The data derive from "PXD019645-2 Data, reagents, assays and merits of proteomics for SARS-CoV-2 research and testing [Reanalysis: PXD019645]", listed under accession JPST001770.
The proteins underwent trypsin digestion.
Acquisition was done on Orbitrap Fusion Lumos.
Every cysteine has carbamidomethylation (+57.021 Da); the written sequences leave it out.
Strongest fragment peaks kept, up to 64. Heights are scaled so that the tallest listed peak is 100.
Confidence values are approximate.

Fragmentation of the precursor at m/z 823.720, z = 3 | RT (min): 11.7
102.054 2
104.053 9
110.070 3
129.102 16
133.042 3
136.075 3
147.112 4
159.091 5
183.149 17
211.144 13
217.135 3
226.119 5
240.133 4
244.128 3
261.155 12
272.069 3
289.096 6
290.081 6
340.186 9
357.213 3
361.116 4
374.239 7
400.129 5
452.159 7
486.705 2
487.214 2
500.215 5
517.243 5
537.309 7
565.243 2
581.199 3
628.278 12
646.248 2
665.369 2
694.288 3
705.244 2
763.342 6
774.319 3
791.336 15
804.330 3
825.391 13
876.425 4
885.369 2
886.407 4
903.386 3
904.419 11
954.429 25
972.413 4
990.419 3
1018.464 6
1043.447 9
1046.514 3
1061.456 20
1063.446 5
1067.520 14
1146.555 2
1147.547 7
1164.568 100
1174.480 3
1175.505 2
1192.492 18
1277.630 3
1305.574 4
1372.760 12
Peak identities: 147.112 = y1, 261.155 = y2, 374.239 = y3, 537.309 = y4, 665.369 = y5, 825.391 = y6, 954.429 = y7, 1067.520 = y8, 1164.568 = y9, 357.213 = b3, 903.386 = b8, 990.419 = b9, 1061.456 = b10, 1192.492 = b11, 1305.574 = b12, 129.102 = y1-H2O, 244.128 = y2-NH3, 1146.555 = y9-H2O, 1147.547 = y9-NH3, 240.133 = b2-H2O, 340.186 = b3-NH3, 885.369 = b8-H2O, 972.413 = b9-H2O, 486.705 = b9-H2O 2+, 1043.447 = b10-H2O, 1174.480 = b11-H2O, 102.054 = a1, 183.149 = internal LP-CO, 211.144 = internal LP, 272.069 = internal EC-H2O, 289.096 = internal CQ, 290.081 = internal EC, 361.116 = internal CEA, 452.159 = internal CQY, 500.215 = internal PLEC, 565.243 = internal CQYL, 581.199 = internal ECQY, 628.278 = internal PLECQ, 791.336 = internal PLECQY, 104.053 = imm M, 133.042 = imm C(cam), 136.075 = imm Y
Putative peptide: EKVGECEASAMLPLECQYLNK [0.99]
Explained intensity: 81% | Observed mass: 2468.138 Da | Residues whose order the peaks leave open: E1-V3, G4-A8